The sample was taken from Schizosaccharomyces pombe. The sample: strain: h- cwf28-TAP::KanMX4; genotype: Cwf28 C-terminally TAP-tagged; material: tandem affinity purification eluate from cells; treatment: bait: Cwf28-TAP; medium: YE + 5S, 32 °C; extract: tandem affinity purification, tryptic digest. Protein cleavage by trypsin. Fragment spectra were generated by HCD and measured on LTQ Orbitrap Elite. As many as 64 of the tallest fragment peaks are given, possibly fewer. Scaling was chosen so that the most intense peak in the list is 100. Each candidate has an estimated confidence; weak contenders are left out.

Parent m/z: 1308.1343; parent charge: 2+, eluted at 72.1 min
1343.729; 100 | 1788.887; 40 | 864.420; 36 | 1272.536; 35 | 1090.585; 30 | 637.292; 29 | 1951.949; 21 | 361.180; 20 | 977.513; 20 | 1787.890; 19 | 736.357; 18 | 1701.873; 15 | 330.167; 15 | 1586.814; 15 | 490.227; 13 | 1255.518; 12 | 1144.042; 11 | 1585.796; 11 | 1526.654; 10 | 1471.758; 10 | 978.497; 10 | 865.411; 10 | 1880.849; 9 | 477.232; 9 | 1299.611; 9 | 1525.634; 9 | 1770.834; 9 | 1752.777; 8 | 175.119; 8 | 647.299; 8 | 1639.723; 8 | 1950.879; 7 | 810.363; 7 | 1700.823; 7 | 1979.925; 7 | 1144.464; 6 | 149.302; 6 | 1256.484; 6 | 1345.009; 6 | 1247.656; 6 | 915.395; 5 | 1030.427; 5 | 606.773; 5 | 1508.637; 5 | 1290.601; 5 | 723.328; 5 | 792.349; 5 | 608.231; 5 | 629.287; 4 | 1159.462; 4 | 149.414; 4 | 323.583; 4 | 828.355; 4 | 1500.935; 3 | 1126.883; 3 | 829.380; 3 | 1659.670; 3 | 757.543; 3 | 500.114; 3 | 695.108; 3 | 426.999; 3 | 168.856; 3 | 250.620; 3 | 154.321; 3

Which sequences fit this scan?
SEIFSTYSDNQPGVLIQVFEGER
Confidence: confident

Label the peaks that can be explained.
175.119: y1
361.180: y3
490.227: y4
637.292: y5
736.357: y6
864.420: y7
977.513: y8
1090.585: y9
1343.729: y12
1787.890: y16
330.167: b3
477.232: b4
915.395: b8
1030.427: b9
1144.464: b10
1272.536: b11
1770.834: y16-17
647.299: b6-18
810.363: b7-18
1255.518: b11-17
1508.637: b14-17
1299.611: parent-17^2
1788.887: y16 M+1